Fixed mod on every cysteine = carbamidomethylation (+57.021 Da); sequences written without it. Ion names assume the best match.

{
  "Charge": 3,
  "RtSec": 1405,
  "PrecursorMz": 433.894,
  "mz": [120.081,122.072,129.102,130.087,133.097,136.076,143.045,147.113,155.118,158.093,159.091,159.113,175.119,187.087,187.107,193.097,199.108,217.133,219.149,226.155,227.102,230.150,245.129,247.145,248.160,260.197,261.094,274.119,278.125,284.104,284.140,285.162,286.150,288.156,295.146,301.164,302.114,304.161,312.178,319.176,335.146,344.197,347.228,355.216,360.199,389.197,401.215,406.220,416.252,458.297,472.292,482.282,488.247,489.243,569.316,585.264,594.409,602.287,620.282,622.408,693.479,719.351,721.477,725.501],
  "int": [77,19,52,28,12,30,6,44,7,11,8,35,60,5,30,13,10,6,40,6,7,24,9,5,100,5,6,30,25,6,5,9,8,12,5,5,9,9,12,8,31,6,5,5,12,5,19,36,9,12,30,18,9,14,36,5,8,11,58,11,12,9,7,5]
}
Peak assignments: imm. F (120.081), y1-NH3 (158.093), y1 (175.119), b2 (226.155), y2-H2O (286.150), y2 (304.161), int(PFV) (344.197), b3-H2O (355.216), y3 (401.215), b4 (472.292), y4 (488.247), y5-NH3 (585.264), y5 (602.287)
Suggested sequence: KPFVPENSPER (0.99)
Modifications: none
Elemental formula: C58H90N16O18
Monoisotopic mass: 1298.6619 Da
Matched intensity: 22%
Backbone bonds with an ion: 7 of 10
Protein: Surfeit locus protein 1 (Surf1, P09925)
Residues: 220-230
Observed mass: 1298.660 Da
Order not fixed by the main ion series: K1-P2, F3-V4, P5-E6
Probably co-isolated: FVMEQGR, charge 2, m/z 433.71; its peaks: b2 (247.145), y3 (360.199), y4 (489.243), y5 (620.282), y6 (719.351)

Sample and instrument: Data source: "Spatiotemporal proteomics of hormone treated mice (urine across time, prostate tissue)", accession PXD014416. Organism of origin: Mus musculus. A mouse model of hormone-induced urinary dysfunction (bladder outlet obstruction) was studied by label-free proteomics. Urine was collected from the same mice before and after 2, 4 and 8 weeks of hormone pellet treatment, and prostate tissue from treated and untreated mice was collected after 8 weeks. Recorded for this sample: material: prostate; treatment: untreated; time: 8 weeks. Digestion of the proteins employed trypsin. MS instrument: Q Exactive | fragmentation: HCD.